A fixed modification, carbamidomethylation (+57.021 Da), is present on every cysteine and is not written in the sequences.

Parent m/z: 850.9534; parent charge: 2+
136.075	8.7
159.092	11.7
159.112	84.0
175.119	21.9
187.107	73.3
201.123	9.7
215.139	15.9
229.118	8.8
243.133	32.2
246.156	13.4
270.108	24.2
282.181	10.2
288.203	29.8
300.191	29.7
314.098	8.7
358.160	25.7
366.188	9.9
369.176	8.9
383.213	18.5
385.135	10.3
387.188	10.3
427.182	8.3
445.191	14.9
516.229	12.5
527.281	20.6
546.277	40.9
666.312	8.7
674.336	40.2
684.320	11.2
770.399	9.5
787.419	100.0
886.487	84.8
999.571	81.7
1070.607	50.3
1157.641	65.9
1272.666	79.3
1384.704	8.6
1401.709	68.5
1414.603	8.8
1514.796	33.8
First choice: SVLEDSALVLQYHAR 99%
PTMs: none
Formula: C75H121N21O24
Mass error: +1.7 ppm
Intensity explained: 85%
Cleavages seen: 13 of 14
Protein: Torsin-4A (TOR4A, Q9NXH8)
Order not shown by the fragments: S1-V2
Peak assignments:
136.075	8.7 (imm Y)
159.092	11.7 (?)
159.112	84.0 (a2)
175.119	21.9 (y1)
187.107	73.3 (b2)
201.123	9.7 (?)
215.139	15.9 (internal-LE-CO)
229.118	8.8 (?)
243.133	32.2 (internal-LE)
246.156	13.4 (y2)
270.108	24.2 (?)
282.181	10.2 (b3-H2O)
288.203	29.8 (?)
300.191	29.7 (b3)
314.098	8.7 (?)
358.160	25.7 (internal-LED)
366.188	9.9 (y3-NH3)
369.176	8.9 (?)
383.213	18.5 (y3)
385.135	10.3 (?)
387.188	10.3 (internal-DSAL)
427.182	8.3 (?)
445.191	14.9 (internal-LEDS)
516.229	12.5 (?)
527.281	20.6 (?)
546.277	40.9 (y4)
666.312	8.7 (?)
674.336	40.2 (y5)
684.320	11.2 (b7-H2O)
770.399	9.5 (y6-NH3)
787.419	100.0 (y6)
886.487	84.8 (y7)
999.571	81.7 (y8)
1070.607	50.3 (y9)
1157.641	65.9 (y10)
1272.666	79.3 (y11)
1384.704	8.6 (?)
1401.709	68.5 (y12)
1414.603	8.8 (?)
1514.796	33.8 (y13)

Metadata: This sample is of Homo sapiens origin. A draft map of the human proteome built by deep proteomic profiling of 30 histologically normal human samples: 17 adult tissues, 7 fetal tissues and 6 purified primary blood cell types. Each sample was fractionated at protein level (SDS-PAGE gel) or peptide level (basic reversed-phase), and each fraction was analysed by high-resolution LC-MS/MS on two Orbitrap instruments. The peptides come from proteins digested with trypsin. Fragmented by HCD.